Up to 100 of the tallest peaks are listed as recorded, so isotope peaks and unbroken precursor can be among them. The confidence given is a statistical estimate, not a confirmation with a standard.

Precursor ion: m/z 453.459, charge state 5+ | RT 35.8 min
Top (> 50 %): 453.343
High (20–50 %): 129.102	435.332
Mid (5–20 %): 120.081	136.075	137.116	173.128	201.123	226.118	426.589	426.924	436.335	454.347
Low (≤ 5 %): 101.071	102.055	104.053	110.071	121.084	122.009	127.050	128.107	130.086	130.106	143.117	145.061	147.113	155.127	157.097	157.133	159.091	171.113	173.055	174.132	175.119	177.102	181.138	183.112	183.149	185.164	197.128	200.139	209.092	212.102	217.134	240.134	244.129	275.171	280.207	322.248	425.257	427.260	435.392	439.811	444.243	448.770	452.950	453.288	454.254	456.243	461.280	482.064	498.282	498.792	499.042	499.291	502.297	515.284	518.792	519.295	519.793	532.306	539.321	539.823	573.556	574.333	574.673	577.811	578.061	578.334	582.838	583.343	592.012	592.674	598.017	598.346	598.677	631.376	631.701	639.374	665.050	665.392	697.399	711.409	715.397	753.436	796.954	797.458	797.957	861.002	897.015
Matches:
1. DGVTVAKSIDLKDKYKNIGAK [almost certain]
Modifications: none
Matched intensity: 30%
Protein match: 60 kDa heat shock protein, mitochondrial (HSPD1, P10809)
Taxon: Homo sapiens
Measured neutral mass: 2262.259 Da
Annotation:
147.113  y1
275.171  y3
502.297  y5
461.280  y8 2+
518.792  y9 2+
582.838  y10 2+
639.374  y11 2+
426.589  y11 3+
753.436  y13 2+
796.954  y14 2+
861.002  y15 2+
574.333  y15 3+
598.017  y16 3+
173.055  b2
129.102  y1-H2O
130.086  y1-NH3
200.139  y2-H2O
201.123  y2-NH3
145.061  a2
244.129  a3
444.243  int. KSID
519.295  int. YKNI
136.075  imm(Y)
130.106  y1-H2O M+1
426.924  y11 3+ M+1
427.260  y11 3+ M+2
574.673  y15 3+ M+1
583.343  y10 2+ M+1
598.346  y16 3+ M+1
598.677  y16 3+ M+2
797.458  y14 2+ M+1
797.957  y14 2+ M+2

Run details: The specimen is from Homo sapiens. Experimental condition: material: cell lysate; method: SILAC, Q Exactive; silac pair: MCF-10A vs MCF-7. Digestion of the proteins employed trypsin. MS/MS fragmentation: HCD.